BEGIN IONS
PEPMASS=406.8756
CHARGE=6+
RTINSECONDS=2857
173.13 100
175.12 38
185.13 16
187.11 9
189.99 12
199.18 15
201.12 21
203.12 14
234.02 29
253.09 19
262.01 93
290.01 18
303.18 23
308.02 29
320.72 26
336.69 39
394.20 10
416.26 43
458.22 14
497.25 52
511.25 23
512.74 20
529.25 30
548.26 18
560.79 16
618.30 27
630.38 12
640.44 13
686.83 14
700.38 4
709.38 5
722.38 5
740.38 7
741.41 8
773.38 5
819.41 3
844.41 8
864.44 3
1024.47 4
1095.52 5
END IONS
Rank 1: SIAADHKDLIHDVSFDFHGRR (prob. 0.90)
Modifications: none
Molecular formula: C107H162N34O32
Precursor mass error: +0.2 ppm
Share of listed intensity explained: 36%
Source protein: Nucleoporin SEH1 (Seh1l, Q8R2U0)
Residues: 6-26
Organism: Mus musculus
Residues whose order the peaks leave open: S1-I2, A3-D5, H6-I10, S14-F15, F17-R20
Peak assignments:
| m/z | ion |
|---|---|
| 173.13 | a2 |
| 336.69 | y5++ |
| 175.12 | y1 |
| 618.30 | y10++ |
| 511.25 | y8++ |
| 201.12 | b2 |
| 560.79 | y9++ |
| 686.83 | y11++ |
| 458.22 | b5 |
| 394.20 | y6++ |

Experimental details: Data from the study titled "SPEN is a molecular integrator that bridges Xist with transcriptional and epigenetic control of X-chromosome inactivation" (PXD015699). The sample comes from Mus musculus. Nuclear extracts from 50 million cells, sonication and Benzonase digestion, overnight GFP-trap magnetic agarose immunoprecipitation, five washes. The sample: material: nuclear extract; extract: GFP-trap immunoprecipitate. The digesting enzyme was trypsin. Instrument and fragmentation method: Q Exactive HF-X, HCD.